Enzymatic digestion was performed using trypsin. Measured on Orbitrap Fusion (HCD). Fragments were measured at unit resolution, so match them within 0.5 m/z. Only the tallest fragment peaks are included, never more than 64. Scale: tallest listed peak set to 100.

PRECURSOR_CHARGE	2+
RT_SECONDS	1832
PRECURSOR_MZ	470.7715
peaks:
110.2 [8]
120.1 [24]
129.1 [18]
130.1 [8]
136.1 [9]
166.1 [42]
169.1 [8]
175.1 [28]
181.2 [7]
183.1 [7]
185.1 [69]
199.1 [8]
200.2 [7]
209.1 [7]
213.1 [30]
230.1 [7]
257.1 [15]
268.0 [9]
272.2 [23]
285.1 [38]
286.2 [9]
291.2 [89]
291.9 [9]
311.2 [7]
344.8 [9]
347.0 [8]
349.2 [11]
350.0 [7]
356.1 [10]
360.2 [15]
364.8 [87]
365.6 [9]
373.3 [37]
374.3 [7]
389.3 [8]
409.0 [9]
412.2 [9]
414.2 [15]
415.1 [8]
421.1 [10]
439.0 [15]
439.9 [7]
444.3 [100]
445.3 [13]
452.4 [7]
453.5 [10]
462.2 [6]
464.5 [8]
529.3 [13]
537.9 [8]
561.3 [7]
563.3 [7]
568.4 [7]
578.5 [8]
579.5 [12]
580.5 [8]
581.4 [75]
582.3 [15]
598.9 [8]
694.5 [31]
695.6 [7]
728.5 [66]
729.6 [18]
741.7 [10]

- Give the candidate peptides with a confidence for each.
  * LVFHAPTR: 99%

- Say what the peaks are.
  y4	444.3
y5²⁺	291.2
y6²⁺	364.8
y5	581.4
a2	185.1
y6	728.5
y3	373.3
b2	213.1
y1	175.1
imm F	120.1
y6+i	729.6
y7²⁺	414.2
y5+i	582.3
b3	360.2
y4+i	445.3
imm H	110.2
b5	568.4
y3+i	374.3
y5-H2O	563.3

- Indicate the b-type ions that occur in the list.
  b2, b3 and b5.

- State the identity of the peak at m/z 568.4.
  The peak at m/z 568.4 comes from b5, that is, the first 5 residues (LVFHA), charge 1+.